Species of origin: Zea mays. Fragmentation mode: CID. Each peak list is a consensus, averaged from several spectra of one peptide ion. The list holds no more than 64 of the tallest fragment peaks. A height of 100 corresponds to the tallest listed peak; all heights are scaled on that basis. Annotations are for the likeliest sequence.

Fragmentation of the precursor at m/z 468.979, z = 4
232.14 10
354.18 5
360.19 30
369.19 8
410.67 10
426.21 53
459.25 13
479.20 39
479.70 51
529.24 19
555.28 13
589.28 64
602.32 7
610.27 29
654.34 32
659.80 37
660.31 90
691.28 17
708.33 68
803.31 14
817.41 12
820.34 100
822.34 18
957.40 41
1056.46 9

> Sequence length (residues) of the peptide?
Peptide length = 16 residues.

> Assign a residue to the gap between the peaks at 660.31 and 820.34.
The gap is 160.03, which matches cysteine (C) with carbamidomethylation, residue mass 160.03.

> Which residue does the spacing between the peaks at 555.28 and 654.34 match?
That is a gap of 99.06, so it matches valine (V) (residue mass 99.07).

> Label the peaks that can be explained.
mz,ion
232.14,y2
360.19,internal-PVY
369.19,y3
410.67,y7 2+
426.21,y4
459.25,internal-PVYV
479.20,y8 2+
555.28,b5
589.28,y5
610.27,y10 2+
654.34,b6
659.80,y11 2+
660.31,y6
708.33,y12 2+
803.31,y7-NH3
817.41,b7
820.34,y7
957.40,y8
1056.46,y9

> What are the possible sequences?
SQNKPVYVHC(+57.02)AYGHGR
Confidence: confident
Other contenders: none close

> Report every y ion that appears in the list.
y2, y3, y4, y5, y6, y7, y8, y9, y10, y11 and y12.